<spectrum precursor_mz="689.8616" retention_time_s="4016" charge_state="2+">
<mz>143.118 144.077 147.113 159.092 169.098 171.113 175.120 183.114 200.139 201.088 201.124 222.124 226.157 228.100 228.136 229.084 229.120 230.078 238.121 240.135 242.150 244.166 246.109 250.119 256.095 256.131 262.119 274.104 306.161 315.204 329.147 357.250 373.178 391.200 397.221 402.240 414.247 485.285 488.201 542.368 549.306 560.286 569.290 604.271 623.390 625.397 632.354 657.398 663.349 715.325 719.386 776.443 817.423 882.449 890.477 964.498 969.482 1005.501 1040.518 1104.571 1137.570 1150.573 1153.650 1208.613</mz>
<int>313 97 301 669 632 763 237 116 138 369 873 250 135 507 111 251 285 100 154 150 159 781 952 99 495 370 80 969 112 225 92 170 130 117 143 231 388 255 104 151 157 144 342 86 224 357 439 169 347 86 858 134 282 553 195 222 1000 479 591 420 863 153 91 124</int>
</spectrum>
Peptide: VAAPASYSFAPAAR [firm]
PTMs: none
Formula: C63H95N17O18
Precursor error: +3.3 ppm
Backbone bonds with an ion: 10 of 13
Protein: Putative cuticle protein (BmorCPH21, C0H6H7)
Protein positions: 73-86
Specificity: one end was not made by the enzyme
Labelled peaks:
m/z 143.118: a2
m/z 171.113: b2
m/z 175.120: y1
m/z 238.121: internal-PAS-H2O
m/z 240.135: internal-AAP
m/z 242.150: b3
m/z 256.131: internal-PAS
m/z 397.221: y4-NH3
m/z 414.247: y4
m/z 485.285: y5
m/z 560.286: y11-H2O 2+
m/z 569.290: y11 2+
m/z 632.354: y6
m/z 719.386: y7
m/z 882.449: y8
m/z 969.482: y9
m/z 1040.518: y10
m/z 1137.570: y11
m/z 1208.613: y12

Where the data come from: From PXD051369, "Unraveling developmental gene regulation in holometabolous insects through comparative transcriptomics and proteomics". Derived from Bombyx mori. Recorded for this sample: material: whole animal; time: pupa, day 3 post-pupation; stage: pupa. The digestion used trypsin. Spectra were acquired by HCD fragmentation; the instrument was Orbitrap Exploris 480.